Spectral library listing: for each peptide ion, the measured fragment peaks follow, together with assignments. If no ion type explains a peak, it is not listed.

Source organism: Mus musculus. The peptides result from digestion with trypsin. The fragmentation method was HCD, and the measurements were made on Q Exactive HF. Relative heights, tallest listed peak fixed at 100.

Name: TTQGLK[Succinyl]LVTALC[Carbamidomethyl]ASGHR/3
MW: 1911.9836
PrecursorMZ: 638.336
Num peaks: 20
101.071 61 immonium Q
110.071 32 immonium H
133.043 16 immonium C(cam)
175.107 45 a2
185.090 38 b2-H2O
203.102 34 b2
299.172 18 internal QGL
314.207 24 internal LVT
344.155 18 y6++
369.200 15 y3
399.222 42 internal GLK[Succinyl]
400.695 13 y7++
456.231 47 y4
527.270 61 y5
687.298 100 y6
800.382 53 y7
871.419 35 y8
972.466 74 y9
1071.534 33 y10
1184.610 18 y11
Estimated probability: 0.99

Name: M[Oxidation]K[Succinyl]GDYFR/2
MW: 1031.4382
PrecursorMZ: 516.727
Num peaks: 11
112.087 6 immonium R-NH3
120.081 39 immonium F
136.076 34 immonium Y
158.092 13 y1-NH3
175.119 64 y1
305.162 8 y2-NH3
322.186 19 y2
485.250 43 y3
600.274 28 y4
657.299 100 y5
885.414 9 y6
Estimated probability: 0.99

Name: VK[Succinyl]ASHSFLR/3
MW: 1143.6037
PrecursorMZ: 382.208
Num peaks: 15
110.072 100 immonium H
120.081 18 immonium F
175.119 33 y1
288.203 9 y2
321.178 8 y5-H2O++
328.187 9 b2
330.185 18 y5++
364.692 10 y6-H2O++
373.698 9 y6++
409.219 16 y7++
435.272 13 y3
522.303 37 y4
659.359 11 y5
746.394 16 y6
817.426 9 y7
Estimated probability: 0.99